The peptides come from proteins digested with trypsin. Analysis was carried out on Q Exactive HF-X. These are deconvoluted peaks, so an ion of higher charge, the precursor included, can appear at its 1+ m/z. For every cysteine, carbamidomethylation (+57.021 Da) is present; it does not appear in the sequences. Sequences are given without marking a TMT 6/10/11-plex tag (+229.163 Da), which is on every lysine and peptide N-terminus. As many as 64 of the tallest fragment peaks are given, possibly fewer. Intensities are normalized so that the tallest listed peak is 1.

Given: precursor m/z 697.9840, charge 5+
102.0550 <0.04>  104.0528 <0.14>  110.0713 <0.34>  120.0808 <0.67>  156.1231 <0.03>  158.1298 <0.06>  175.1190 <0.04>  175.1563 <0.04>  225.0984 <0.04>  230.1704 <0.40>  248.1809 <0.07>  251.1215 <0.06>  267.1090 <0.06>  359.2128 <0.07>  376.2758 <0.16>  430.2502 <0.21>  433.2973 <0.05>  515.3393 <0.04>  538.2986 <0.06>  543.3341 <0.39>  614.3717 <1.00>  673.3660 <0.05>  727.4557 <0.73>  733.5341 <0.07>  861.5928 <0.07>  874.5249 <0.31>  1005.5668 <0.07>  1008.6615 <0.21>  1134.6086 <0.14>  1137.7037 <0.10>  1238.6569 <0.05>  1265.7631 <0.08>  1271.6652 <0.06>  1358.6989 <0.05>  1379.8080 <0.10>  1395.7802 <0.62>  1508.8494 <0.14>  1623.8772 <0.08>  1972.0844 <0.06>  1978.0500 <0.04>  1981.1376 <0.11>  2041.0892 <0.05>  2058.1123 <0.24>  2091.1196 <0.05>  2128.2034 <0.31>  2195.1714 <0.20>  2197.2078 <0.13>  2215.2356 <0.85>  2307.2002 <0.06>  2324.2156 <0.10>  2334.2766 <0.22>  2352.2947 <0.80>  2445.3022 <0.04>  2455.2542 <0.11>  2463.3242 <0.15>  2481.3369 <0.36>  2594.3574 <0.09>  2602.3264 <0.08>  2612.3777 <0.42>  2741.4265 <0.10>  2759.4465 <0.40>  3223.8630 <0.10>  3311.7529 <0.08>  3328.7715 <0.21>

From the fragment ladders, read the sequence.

The precursor ion at m/z 697.9840 carries charge 5+, so its neutral mass is 3484.884 Da.

The y ladder begins at 19.018 (water plus a proton) and is read from the C-terminus:
y1 376.2758: +357.2580 = K(+229.16)
y2 733.5341: +357.2583 = K(+229.16)
y3 861.5928: +128.0587 = Q
y4 1008.6615: +147.0687 = F
y5 1137.7037: +129.0422 = E
y6 1265.7631: +128.0594 = Q
y7 1379.8080: +114.0449 = N
y8 1508.8494: +129.0414 = E
y9 1623.8772: +115.0278 = D
y10 1981.1376: +357.2604 = K(+229.16)
y11 2128.2034: +147.0658 = F
y12 2215.2356: +87.0322 = S
y13 2352.2947: +137.0591 = H
y14 2481.3369: +129.0422 = E
y15 2612.3777: +131.0408 = M
y16 2759.4465: +147.0688 = F
What is left from the last y ion to MH+: 726.44 = unidentified residues

b fragments, read from the N-terminus, starting with one proton (1.007):
b1 359.2128: +358.2055 = E with the terminal +229.16
b2 430.2502: +71.0374 = A
b3 543.3341: +113.0839 = L/I
b4 614.3717: +71.0376 = A
b5 727.4557: +113.0840 = L/I
b6 874.5249: +147.0692 = F
b7 1005.5668: +131.0419 = M
b8 1134.6086: +129.0418 = E
b9 1271.6652: +137.0566 = H
b10 1358.6989: +87.0337 = S
b(n) 1978.0500: +619.3511 = unidentified residues

The matched peptide is EAIAIFMEHSFKDENQEFQKK, calculated mass 3484.884 Da. The steps do not tell L from I, so the letters chosen there are not shown by the ladders.

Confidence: firm, 99%
Peaks accounted for:
376.28	y1
733.53	y2
861.59	y3
1008.66	y4
1137.70	y5
1265.76	y6
1379.81	y7
1508.85	y8
1623.88	y9
1981.14	y10
2128.20	y11
2215.24	y12
2352.29	y13
2481.34	y14
2612.38	y15
2759.45	y16
359.21	b1
430.25	b2
543.33	b3
614.37	b4
727.46	b5
874.52	b6
1005.57	b7
1134.61	b8
1271.67	b9
1358.70	b10
1978.05	b13
2197.21	y12-H2O
2334.28	y13-H2O
2463.32	y14-H2O
2594.36	y15-H2O
2741.43	y16-H2O
515.34	a3
225.10	internal HS
267.11	internal EH
102.06	E immonium
104.05	M immonium
110.07	H immonium
120.08	F immonium
230.17	intact tag